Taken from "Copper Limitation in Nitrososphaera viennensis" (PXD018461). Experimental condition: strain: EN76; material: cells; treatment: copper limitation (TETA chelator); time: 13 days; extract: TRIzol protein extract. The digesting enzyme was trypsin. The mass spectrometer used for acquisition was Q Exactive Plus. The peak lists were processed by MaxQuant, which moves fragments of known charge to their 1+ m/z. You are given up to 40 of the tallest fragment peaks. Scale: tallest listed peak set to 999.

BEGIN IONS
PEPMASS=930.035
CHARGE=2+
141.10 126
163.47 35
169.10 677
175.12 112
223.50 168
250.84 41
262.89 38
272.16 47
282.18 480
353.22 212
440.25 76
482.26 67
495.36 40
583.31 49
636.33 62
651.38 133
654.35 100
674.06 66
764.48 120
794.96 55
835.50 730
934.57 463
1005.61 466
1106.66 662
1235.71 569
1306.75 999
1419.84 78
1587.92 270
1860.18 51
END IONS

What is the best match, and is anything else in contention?
TGIPALAETAVALSLIYR 99%

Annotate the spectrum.
1306.75 (y12); 835.50 (y7); 169.10 (int(PA)); 1106.66 (y10); 1235.71 (y11); 282.18 (int(IPA)); 1005.61 (y9); 934.57 (y8); 1587.92 (y15); 353.22 (int(PALA)); 651.38 (y5); 141.10 (int(PA-CO)); 764.48 (y6); 175.12 (y1); 1419.84 (y13); 440.25 (b5); 482.26 (int(PALAE)); 272.16 (b3)

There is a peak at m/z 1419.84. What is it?
m/z 1419.84 corresponds to y13, i.e. the last 13 residues (LAETAVALSLIYR), charge 1+.

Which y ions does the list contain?
y1, y5, y6, y7, y8, y9, y10, y11, y12, y13 and y15.